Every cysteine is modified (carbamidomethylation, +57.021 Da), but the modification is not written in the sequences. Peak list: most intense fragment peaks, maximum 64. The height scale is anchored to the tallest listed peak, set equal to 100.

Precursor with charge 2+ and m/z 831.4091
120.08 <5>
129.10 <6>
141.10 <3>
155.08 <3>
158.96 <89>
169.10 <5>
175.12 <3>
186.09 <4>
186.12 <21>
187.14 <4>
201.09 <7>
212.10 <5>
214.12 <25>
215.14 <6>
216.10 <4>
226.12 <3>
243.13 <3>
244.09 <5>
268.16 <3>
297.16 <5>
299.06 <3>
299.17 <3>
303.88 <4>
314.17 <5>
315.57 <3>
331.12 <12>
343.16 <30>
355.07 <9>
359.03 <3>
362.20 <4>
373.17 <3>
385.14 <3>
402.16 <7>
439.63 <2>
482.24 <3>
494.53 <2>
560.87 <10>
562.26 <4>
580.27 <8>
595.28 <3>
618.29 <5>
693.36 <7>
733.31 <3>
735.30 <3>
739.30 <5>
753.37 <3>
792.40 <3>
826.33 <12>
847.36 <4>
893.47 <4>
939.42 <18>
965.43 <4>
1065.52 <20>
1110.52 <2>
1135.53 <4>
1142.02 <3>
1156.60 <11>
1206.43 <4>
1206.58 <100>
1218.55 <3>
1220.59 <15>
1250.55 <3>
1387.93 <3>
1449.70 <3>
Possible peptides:
  NVELPGILSGM[+31.9898]AGSER - toss-up, 40%
Neutral mass: 1660.804 Da
Fragment annotation:
175.12 y1
186.12 a2
214.12 b2
216.10 internal-AGS
268.16 internal-LPG
343.16 b3
595.28 y12-NH3++
739.30 y7
826.33 y8
939.42 y9
1206.58 y12

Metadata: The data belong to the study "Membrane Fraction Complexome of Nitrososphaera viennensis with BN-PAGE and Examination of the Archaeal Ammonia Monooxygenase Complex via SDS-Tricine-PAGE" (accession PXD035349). The sample originates from Nitrososphaera viennensis EN76. Recorded for this sample: strain: EN76; material: membrane fraction; medium: freshwater medium with ammonium chloride and pyruvate; setting: continuous bioreactor culture; extract: n-dodecyl-beta-D-maltoside solubilised membrane proteins, gel bands. Digestion: trypsin. The mass spectrometer was Q Exactive HF. Peaks come from MaxQuant's processed lists, in which most multiply charged fragments are given as 1+.